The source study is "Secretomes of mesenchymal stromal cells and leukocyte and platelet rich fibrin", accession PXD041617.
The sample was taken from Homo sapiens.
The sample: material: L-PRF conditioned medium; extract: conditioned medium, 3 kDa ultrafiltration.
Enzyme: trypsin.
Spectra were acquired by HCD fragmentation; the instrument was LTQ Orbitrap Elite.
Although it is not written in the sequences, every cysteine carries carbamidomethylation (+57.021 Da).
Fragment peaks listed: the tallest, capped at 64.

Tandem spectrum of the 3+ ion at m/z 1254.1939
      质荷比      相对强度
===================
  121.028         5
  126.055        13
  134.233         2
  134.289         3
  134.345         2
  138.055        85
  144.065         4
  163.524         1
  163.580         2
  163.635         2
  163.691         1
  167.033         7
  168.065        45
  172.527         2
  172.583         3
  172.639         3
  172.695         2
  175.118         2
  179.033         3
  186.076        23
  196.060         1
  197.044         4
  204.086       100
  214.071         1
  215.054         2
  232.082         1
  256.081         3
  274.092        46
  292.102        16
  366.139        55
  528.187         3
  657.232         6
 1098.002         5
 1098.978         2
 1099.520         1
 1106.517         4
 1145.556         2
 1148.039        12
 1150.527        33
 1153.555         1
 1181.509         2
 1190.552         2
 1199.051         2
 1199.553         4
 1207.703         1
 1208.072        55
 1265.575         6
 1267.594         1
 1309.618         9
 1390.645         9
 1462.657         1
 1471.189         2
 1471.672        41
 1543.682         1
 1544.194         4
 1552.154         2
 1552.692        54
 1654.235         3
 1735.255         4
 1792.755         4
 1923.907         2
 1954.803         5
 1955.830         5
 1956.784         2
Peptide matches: not identified